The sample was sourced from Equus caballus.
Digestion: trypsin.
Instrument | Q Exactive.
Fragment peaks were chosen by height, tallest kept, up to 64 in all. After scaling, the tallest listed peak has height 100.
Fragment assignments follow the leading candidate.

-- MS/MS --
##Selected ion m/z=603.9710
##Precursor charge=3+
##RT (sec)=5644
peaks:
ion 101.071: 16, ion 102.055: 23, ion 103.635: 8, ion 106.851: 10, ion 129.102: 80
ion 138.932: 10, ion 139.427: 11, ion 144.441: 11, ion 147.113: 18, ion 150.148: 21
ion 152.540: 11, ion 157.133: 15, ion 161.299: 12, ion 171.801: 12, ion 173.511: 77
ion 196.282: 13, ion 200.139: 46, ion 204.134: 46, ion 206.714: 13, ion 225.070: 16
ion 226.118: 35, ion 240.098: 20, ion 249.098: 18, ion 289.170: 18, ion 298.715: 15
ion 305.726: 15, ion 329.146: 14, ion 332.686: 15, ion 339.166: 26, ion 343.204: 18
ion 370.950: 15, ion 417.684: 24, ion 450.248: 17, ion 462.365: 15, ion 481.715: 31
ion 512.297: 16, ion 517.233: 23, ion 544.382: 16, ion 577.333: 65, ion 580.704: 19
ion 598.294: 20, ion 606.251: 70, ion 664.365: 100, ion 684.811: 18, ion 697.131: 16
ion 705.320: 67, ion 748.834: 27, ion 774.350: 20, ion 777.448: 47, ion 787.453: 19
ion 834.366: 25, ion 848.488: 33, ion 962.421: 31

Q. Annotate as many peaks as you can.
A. 101.071 -> Q immonium | 102.055 -> E immonium | 129.102 -> y1-18 | 147.113 -> y1 | 249.098 -> b2 | 289.170 -> y5^2+ | 329.146 -> internal-EQA | 332.686 -> y6^2+ | 417.684 -> b7^2+ | 481.715 -> b8^2+ | 517.233 -> b9^2+ | 577.333 -> y5 | 598.294 -> precursor-17^3+ | 606.251 -> b5 | 664.365 -> y6 | 705.320 -> b6 | 777.448 -> y7 | 834.366 -> b7 | 848.488 -> y8 | 962.421 -> b8

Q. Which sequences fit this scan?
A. (-17.03)-QHLEDVEQALSPSVFK
Confidence: confident, 99%

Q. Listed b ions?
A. b2, b5, b6, b7, b8 and b9.

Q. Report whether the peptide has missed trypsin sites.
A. There are none.

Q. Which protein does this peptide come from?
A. Serpin family G member 1 (SERPING1, F7CZW9), residues 433 to 448.